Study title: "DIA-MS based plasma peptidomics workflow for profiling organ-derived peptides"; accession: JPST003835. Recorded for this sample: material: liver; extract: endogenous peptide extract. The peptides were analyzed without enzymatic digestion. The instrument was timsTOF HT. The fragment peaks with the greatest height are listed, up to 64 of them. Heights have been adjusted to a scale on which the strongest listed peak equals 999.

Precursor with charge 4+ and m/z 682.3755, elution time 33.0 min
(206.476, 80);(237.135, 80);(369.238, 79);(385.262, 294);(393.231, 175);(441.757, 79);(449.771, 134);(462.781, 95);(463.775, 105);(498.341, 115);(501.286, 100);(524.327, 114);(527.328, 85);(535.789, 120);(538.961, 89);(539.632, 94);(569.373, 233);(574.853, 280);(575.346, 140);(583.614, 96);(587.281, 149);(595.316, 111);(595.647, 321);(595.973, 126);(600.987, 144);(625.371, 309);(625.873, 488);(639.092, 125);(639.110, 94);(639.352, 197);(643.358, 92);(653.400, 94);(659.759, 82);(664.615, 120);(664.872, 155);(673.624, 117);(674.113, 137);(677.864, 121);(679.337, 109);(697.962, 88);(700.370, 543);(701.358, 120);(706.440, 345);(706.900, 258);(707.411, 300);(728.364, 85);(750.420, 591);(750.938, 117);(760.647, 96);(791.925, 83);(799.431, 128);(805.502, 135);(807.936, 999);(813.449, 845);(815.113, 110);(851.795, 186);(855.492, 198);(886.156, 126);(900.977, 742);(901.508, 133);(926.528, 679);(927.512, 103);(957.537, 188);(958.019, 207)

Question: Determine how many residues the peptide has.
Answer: The peptide is 24 residues long.

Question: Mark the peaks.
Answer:
mz,ion
385.262,y3 +PLR
498.341,y4 +I
569.373,y5 +A
706.440,y6 +H
805.502,y7 +V
524.327,y9++ +NK
574.853,y10++ +T
625.371,y11++ +T
706.900,y12++ +Y
750.420,y13++ +S
807.936,y14++ +D
538.961,y14+++
900.977,y15++ +W
600.987,y15+++
664.615,y23++++
587.281,b6
700.370,b7 +L
813.449,b8 +I
926.528,b9 +I
463.775,b9++
799.431,y14-NH3++
677.864,precursor-H2O++++
237.135,int VH

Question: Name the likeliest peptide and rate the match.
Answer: ASQDGKLIIWDSYTTNKVHAIPLR (99%)